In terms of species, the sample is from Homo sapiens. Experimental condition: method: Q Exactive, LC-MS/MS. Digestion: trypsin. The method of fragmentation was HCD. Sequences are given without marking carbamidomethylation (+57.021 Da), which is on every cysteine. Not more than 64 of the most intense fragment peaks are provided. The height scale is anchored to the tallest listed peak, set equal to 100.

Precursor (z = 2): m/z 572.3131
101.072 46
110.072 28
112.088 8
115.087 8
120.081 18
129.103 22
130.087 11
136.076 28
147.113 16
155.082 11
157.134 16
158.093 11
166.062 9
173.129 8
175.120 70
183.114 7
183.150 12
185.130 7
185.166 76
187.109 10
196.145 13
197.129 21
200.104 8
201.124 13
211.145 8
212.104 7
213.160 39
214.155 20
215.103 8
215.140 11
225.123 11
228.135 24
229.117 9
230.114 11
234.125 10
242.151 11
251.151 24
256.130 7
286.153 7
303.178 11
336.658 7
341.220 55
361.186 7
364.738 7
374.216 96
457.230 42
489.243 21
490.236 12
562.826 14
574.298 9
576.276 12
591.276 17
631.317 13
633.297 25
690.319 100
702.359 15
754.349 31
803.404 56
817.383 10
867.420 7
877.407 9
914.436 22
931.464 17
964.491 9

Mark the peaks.
ion	m/z
y1	175.120
y2	303.178
y3	374.216
y4	489.243
y5	576.276
y6	633.297
y7	690.319
y8	803.404
y9	931.464
b2	213.160
b3	341.220
y1-NH3	158.093
y2-NH3	286.153
y7-H2O++	336.658
y9-NH3	914.436
y9-H2O++	457.230
a2	185.166
AQ internal	200.104
QL-CO internal	214.155
VQ internal	228.135
QL internal	242.151
immonium Q	101.072
immonium R-NH3	112.088

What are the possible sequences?
  IVQLGGSN[Deamidated]AQR (0.99)
Probably co-isolated: LDVDAGPSTNR [z=2] - y5 574.298, y6 631.317, y7 702.359, y8 817.383